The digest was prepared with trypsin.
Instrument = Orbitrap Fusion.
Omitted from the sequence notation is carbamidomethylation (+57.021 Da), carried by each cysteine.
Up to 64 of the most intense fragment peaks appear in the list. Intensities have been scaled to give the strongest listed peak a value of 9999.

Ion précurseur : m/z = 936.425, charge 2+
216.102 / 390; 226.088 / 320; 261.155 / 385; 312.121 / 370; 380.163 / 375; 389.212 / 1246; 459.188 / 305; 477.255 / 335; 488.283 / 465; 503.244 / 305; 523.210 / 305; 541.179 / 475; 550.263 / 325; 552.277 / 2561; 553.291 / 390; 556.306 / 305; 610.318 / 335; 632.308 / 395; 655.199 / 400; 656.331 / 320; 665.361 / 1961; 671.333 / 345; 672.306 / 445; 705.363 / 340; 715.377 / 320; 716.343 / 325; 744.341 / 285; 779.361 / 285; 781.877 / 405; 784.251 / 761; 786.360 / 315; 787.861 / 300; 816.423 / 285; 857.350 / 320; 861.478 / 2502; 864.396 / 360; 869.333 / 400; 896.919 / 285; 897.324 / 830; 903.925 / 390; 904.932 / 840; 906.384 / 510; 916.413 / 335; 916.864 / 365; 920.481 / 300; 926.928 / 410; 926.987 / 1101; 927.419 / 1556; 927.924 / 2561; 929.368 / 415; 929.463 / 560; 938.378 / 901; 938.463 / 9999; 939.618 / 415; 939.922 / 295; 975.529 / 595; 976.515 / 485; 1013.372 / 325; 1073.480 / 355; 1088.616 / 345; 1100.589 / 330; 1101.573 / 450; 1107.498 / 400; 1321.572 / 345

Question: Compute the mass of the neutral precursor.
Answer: 1870.835 Da, found by subtracting 1.00728 from the m/z and multiplying the difference by 2.

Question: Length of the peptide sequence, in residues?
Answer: Its length is 15 residues.

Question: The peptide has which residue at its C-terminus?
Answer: Lysine, symbol K.

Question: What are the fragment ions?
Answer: y2+ at 261.155, y3+ at 389.212, y4+ at 552.277, y5+ at 665.361, y7+ at 861.478, y8+ at 975.529, y9+ at 1088.616, b5+ at 655.199, b6+ at 784.251, b7+ at 897.324, a7+ at 869.333, parent-H2O++ at 927.419, parent-NH3++ at 927.924, int(PVLYQN) at 715.377

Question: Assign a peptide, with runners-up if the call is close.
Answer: M[Oxidation]YNDDELNPVLYQNK
Est. probability: 99%
Other possibilities: none